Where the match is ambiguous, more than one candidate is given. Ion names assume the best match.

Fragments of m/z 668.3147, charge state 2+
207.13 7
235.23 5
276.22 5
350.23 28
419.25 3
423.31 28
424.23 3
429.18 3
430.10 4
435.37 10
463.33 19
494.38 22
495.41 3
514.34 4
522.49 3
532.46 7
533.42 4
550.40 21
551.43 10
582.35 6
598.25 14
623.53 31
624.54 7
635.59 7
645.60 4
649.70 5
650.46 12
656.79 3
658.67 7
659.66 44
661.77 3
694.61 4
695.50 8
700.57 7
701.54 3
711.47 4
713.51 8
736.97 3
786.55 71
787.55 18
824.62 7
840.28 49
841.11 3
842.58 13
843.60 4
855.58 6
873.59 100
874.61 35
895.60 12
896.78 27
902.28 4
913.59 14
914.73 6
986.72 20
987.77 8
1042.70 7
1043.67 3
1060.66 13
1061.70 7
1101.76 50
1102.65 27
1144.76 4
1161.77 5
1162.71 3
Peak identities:
276.22	y2 +TR
423.31	y3 +F
494.38	y4 +A
623.53	y5 +E
786.55	y6 +Y
873.59	y7 +S
986.72	y8 +L
1101.76	y9 +D
235.23	b2 +SF
350.23	b3 +D
463.33	b4 +L
550.40	b5 +S
713.51	b6 +Y
842.58	b7 +E
913.59	b8 +A
1060.66	b9 +F
1161.77	b10 +T
855.58	y7-H2O
532.46	b5-H2O
695.50	b6-H2O
824.62	b7-H2O
895.60	b8-H2O
1042.70	b9-H2O
435.37	a4
659.66	precursor-H2O++
424.23	y3 isotope
495.41	y4 isotope
551.43	b5 isotope
624.54	y5 isotope
787.55	y6 isotope
843.60	b7 isotope
874.61	y7 isotope
914.73	b8 isotope
987.77	y8 isotope
1043.67	b9-H2O isotope
1061.70	b9 isotope
1102.65	y9 isotope
1162.71	b10 isotope
Match: SFDLSYEAFTR, probability 99%
Mods: none
Mass error: +0.4 ppm
Share of listed intensity explained: 78%
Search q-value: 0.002
Neutral mass: 1334.615 Da
Cleavage: one end was not made by the enzyme
Stretches of unproven order: S1-F2

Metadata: Organism(s): Selaginella moellendorffii. Conditions of this sample: run type: fraction series; material: green tissue; extract: native protein extract, size exclusion chromatography; fraction: SEC fraction 33. Proteins were digested with trypsin. MS/MS acquired on Orbitrap Fusion Lumos. Low-resolution MS/MS; allow 0.5 m/z on fragment masses.